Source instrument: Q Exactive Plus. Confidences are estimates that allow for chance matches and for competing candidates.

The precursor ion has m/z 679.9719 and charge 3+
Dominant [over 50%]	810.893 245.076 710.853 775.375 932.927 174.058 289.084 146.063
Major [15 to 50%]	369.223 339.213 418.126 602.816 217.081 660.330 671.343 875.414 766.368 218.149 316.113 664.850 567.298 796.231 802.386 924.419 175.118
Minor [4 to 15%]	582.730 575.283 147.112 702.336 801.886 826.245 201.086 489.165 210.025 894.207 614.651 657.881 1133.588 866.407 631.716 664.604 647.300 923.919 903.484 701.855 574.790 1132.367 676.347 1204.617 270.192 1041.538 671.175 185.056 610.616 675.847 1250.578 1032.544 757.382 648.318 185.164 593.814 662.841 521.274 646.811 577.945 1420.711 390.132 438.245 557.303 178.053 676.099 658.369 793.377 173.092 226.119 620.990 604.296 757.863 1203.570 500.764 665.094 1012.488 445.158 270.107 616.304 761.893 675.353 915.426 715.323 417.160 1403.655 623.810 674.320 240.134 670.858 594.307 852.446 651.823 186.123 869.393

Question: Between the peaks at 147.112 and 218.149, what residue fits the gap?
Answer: Taking the difference yields 71.037, in agreement with alanine (A), residue mass 71.037.

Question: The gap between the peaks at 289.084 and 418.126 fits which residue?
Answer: Observed 129.042, residue mass 129.043, matched to glutamate (E).

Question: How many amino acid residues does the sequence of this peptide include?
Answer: 18 residues in total.

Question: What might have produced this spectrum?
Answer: [Acetyl]-MDEAETDATENKRASEAK (confidence 99%)

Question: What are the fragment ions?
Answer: 810.893 = y15^2 | 245.076 = int. DE | 710.853 = y13^2 | 775.375 = y14^2 | 932.927 = y17^2 | 174.058 = b1 | 289.084 = b2 | 146.063 = a1 | 418.126 = b3 | 602.816 = y11^2 | 217.081 = int. TD | 660.330 = y12^2 | 875.414 = y16^2 | 766.368 = y14-H2O^2 | 218.149 = y2 | 316.113 = int. DEA | 567.298 = y10^2 | 802.386 = y15-NH3^2 | 924.419 = y17-NH3^2 | 147.112 = y1 | 702.336 = y13-NH3^2 | 801.886 = y15-H2O^2 | 201.086 = int. EA | 489.165 = b4 | 1133.588 = y10 | 866.407 = y16-H2O^2 | 923.919 = y17-H2O^2 | 1204.617 = y11 | 1032.544 = y9 | 593.814 = y11-H2O^2 | 1420.711 = y13 | 390.132 = a3 | 173.092 = int. AT | 445.158 = int. DEAE | 417.160 = int. AETD | 594.307 = y11-NH3^2

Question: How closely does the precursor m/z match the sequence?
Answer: That is an error of -0.9 ppm, since the calculated m/z is 679.9725.